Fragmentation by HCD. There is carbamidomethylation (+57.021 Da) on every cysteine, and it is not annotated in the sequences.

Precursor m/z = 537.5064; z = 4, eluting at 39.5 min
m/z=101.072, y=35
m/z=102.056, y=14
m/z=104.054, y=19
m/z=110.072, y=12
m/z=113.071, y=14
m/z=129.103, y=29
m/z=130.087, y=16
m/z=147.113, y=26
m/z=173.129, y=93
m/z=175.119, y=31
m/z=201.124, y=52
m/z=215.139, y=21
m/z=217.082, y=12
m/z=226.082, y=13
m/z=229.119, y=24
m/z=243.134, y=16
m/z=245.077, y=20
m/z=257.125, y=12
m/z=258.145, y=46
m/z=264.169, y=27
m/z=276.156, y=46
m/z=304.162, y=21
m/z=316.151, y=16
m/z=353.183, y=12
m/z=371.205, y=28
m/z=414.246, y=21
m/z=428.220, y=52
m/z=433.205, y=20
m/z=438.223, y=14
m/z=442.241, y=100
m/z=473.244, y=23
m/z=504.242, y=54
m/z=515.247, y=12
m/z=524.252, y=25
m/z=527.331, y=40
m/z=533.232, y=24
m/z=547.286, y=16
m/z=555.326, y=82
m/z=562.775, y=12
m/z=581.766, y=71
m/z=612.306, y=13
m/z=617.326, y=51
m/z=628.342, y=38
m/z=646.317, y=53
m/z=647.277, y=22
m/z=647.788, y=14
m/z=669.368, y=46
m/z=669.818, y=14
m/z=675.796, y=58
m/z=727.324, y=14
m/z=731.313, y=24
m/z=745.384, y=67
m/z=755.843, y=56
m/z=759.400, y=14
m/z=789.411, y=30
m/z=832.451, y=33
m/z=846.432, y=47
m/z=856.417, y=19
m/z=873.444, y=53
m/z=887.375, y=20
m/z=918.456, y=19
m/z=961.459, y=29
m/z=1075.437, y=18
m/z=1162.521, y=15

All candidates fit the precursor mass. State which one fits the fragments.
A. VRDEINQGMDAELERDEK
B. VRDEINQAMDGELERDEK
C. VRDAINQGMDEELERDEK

Candidate C. How many b and y ions match? 7 for A, 7 for B and 13 for C.

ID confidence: 99%
Assigned peaks:
b4	442.241
b5	555.326
y9++	581.766
y11++	675.796
y2	276.156
b6	669.368
y2-H2O	258.145
a5	527.331
immonium Q	101.072
y6	789.411
y1-H2O	129.103
b3	371.205
y1	147.113
y8++	524.252
y12-NH3++	731.313
a4	414.246
y7	918.456
immonium M	104.054
y1-NH3	130.087
y4	547.286
y9	1162.521
immonium E	102.056
y8-H2O++	515.247